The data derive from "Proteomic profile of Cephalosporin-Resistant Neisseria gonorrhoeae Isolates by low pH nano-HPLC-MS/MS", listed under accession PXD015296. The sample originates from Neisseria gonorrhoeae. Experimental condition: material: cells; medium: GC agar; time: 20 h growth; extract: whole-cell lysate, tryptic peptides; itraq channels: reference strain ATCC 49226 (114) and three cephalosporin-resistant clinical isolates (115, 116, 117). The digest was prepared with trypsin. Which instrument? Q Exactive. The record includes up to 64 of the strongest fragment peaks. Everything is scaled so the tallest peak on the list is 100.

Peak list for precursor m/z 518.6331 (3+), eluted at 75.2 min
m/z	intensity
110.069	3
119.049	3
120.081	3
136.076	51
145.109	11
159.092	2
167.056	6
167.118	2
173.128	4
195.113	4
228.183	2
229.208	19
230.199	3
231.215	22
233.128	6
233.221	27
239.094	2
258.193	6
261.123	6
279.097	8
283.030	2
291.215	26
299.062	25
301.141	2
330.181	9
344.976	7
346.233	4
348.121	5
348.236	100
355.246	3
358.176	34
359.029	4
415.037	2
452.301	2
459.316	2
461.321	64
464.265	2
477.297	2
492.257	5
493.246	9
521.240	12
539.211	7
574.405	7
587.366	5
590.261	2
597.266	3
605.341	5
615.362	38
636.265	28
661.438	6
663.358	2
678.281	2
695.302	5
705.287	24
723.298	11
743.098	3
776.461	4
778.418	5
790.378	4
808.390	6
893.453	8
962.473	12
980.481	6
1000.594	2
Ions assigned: y1 +K[iTRAQ4plex] = 291.215, y2 +G = 348.236, y3 +I = 461.321, y4 +L = 574.405, y5 +S = 661.438, y6 +D = 776.461, b1 +[iTRAQ4plex]-I = 258.193, b2 +P = 355.246, b3 +P = 452.301, b4 +Y = 615.362, b5 +Y = 778.418, b6 +D = 893.453, b7 +S = 980.481, b7-H2O = 962.473, a1 = 230.199, a4 = 587.366, internal-PP-CO = 167.118, internal-PP = 195.113, internal-PY-CO = 233.128, internal-PY = 261.123, internal-YD = 279.097, internal-PPY = 358.176, internal-PPYY = 521.240, internal-PYYD = 539.211, internal-PPYYD = 636.265, internal-PPYYDS = 723.298, Y immonium = 136.076, intact tag = 145.109
Best hit: [iTRAQ4plex]-IPPYYDSLIGK[iTRAQ4plex], 0.99
Modifications: an iTRAQ 4-plex tag on the N-terminus and an iTRAQ 4-plex tag on K11
Calculated monoisotopic mass: 1552.8745 Da
Error: +1.9 ppm
Share of listed intensity explained: 67%
Neutral mass: 1552.877 Da
Order not shown by the fragments: none